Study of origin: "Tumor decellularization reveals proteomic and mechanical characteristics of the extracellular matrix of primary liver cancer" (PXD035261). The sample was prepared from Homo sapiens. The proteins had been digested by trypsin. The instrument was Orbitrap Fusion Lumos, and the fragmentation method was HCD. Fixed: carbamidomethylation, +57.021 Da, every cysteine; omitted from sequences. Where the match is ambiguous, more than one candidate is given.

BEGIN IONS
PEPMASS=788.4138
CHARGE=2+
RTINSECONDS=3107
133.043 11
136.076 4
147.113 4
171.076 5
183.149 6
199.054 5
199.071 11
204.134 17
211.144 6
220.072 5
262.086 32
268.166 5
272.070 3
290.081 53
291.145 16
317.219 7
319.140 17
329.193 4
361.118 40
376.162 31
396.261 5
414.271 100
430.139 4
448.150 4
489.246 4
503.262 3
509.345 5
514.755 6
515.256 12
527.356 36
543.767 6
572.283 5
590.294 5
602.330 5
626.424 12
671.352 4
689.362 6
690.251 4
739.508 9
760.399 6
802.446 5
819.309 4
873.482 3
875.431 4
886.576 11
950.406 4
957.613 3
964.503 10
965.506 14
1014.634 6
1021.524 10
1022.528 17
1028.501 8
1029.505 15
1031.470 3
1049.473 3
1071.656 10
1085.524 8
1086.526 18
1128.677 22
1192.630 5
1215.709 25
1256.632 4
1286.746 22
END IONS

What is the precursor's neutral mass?
A neutral mass of 1574.813 Da follows from (m/z − 1.00728) × 2.

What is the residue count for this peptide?
It contains 16 residues.

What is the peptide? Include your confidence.
CEASGGGAFLVLPLGK [near certain, 99%]

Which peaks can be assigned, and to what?
133.043 (a1), 147.113 (y1), 183.149 (int(LP-CO)), 204.134 (y2), 211.144 (int(LP)), 262.086 (a2), 268.166 (int(PLG)), 272.070 (b2-H2O), 290.081 (b2), 317.219 (y3), 361.118 (b3), 396.261 (y4-H2O), 414.271 (y4), 430.139 (b4-H2O), 448.150 (b4), 527.356 (y5), 626.424 (y6), 690.251 (b8), 739.508 (y7), 819.309 (b9-H2O), 886.576 (y8), 950.406 (b10), 957.613 (y9), 1014.634 (y10), 1031.470 (b11-H2O), 1049.473 (b11), 1071.656 (y11), 1128.677 (y12), 1215.709 (y13), 1286.746 (y14)

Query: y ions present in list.
y1, y2, y3, y4, y5, y6, y7, y8, y9, y10, y11, y12, y13 and y14.

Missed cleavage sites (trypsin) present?
No missed cleavages.

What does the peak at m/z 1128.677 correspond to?
m/z 1128.677 is identified as y12, representing the last 12 residues (GGGAFLVLPLGK), charge 1+.

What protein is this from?
Coronin-1A (CORO1A, P31146), residues 51 to 66.